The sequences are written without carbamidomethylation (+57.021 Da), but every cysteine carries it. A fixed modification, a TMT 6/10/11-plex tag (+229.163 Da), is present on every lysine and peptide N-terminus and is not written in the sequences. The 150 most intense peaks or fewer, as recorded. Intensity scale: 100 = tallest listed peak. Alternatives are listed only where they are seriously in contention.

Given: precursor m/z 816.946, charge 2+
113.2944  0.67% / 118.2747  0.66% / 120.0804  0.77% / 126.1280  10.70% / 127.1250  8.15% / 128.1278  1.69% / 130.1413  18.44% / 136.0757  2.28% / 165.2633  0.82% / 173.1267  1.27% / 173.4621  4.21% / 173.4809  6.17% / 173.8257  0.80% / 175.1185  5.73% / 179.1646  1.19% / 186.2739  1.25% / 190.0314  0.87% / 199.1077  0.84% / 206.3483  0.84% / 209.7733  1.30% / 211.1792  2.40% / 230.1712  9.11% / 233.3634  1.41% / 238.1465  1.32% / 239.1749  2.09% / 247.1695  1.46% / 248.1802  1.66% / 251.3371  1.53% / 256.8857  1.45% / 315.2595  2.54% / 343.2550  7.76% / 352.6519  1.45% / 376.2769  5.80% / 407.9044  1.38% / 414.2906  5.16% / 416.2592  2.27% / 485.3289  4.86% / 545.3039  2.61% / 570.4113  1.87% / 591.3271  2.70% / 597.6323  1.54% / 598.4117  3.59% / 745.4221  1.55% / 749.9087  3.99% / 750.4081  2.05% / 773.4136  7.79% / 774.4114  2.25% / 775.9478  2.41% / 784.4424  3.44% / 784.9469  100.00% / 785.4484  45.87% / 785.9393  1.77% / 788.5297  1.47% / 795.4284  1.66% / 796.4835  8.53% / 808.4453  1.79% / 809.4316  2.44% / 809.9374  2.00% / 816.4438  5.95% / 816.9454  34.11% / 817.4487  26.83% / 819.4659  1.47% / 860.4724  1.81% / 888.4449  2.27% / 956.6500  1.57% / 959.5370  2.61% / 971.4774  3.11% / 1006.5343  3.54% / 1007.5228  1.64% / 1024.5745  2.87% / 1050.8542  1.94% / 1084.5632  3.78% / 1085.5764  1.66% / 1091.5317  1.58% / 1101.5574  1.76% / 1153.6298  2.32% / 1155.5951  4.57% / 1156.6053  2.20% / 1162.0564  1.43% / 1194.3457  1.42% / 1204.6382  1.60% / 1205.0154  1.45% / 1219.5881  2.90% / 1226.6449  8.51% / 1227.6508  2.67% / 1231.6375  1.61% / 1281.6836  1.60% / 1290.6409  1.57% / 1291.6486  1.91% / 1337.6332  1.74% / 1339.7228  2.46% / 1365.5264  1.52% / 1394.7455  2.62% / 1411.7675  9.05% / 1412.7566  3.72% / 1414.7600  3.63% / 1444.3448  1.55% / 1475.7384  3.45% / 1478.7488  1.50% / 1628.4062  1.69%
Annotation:
- y1 +R, 175.1185
- y4 +GAL, 416.2592
- y5 +E, 545.3039
- y7 +VE, 773.4136
- y8 +D, 888.4449
- y11 +ALM[Oxidation], 1219.5881
- y12 +A, 1290.6409
- b1 +L, 343.2550
- b2 +A, 414.2906
- b3 +A, 485.3289
- b4 +L, 598.4117
- b6 +M[Oxidation]D, 860.4724
- b7 +V, 959.5370
- y9-CH4SO, 971.4774
- y10-CH4SO, 1084.5632
- y11-CH4SO, 1155.5951
- b9-CH4SO, 1153.6298
- b11-CH4SO, 1281.6836
- a1, 315.2595
- prec-CH4SO^2, 784.9469
- prec^2, 816.9454
- cleaved tag, 230.1712
- reporter ion, 126.1280
- reporter ion, 127.1250
- reporter ion, 128.1278
- reporter ion, 130.1413
- y7 M+1, 774.4114
- prec-CH4SO^2 M+1, 785.4484
- prec^2 M+1, 817.4487
- y11-CH4SO M+1, 1156.6053
- y12 M+1, 1291.6486
Leading candidate: LAALM[Oxidation]DVEEGALR, probability 0.99
Chemical formula: C67[13C]4H122N17[15N]O23S; Calculated monoisotopic mass: 1631.8755 Da; Matched intensity: 67%; Bonds covered: 10 of 12; From protein: Eukaryotic translation initiation factor 3 subunit L (CHLRE_17g697450v5, A0A2K3CNQ0); Residues: 417-429; Taxon: Chlamydomonas reinhardtii; Measured neutral mass: 1631.877 Da; Order not shown by the fragments: G10-L12

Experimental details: organism=Chlamydomonas reinhardtii. The proteins were cleaved with trypsin. Fragmentation by HCD; spectra measured on Orbitrap Fusion.